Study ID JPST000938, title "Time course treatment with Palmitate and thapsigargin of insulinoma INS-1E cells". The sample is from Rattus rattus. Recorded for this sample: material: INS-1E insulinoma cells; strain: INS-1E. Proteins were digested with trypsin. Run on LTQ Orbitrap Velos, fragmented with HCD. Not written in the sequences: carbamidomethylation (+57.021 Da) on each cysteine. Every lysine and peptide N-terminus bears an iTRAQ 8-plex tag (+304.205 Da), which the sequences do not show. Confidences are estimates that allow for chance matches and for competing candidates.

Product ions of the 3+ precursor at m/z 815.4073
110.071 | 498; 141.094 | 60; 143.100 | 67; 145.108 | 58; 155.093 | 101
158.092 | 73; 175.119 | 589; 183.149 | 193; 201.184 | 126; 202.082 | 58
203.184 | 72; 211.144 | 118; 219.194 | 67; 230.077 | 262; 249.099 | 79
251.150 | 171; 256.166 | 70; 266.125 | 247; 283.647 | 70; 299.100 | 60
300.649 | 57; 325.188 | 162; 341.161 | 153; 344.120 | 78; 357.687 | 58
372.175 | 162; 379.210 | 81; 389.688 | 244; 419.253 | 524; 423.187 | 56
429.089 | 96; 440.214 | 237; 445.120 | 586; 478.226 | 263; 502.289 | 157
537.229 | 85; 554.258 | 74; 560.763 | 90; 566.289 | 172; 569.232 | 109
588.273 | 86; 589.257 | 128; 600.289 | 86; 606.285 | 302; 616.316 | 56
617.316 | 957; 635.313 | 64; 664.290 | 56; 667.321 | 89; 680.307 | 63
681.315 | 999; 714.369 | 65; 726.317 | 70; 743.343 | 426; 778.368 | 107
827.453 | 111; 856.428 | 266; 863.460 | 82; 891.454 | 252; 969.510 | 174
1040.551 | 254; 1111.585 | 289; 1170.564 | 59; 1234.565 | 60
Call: NM(+15.99)DPLNDNVAALLHQSTDR, 0.99
Mass error: -2.8 ppm; Share of listed intensity explained: 77%; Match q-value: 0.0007; Precursor neutral mass: 2443.200 Da; Residues the ladder does not order: N6-N8, S16-D18
Ion assignments:
- 681.315: b3
- 617.316: b3-CH4SO
- 175.119: y1
- 419.253: b1
- 110.071: imm H
- 743.343: y6
- 606.285: y5
- 1111.585: y10
- 856.428: y7
- 478.226: y4
- 230.077: internal ND
- 1040.551: y9
- 891.454: b5
- 266.125: internal HQ
- 440.214: internal DPLN
- 183.149: internal PL-CO
- 969.510: y8
- 566.289: b2
- 251.150: internal LH
- 372.175: y6^2
- 325.188: internal PLN
- 502.289: b2-CH4SO
- 589.257: y5-NH3
- 211.144: internal PL
- 827.453: b5-CH4SO
- 778.368: b4
- 588.273: y5-H2O
- 863.460: a5
- 379.210: internal LHQ
- 344.120: internal NDN
- 554.258: internal PLNDN
- 158.092: y1-NH3
- 256.166: internal AAL
- 726.317: y6-NH3
- 714.369: b4-CH4SO
- 1234.565: b8
- 1170.564: b8-CH4SO
- 202.082: internal ND-CO
- 664.290: b3-NH3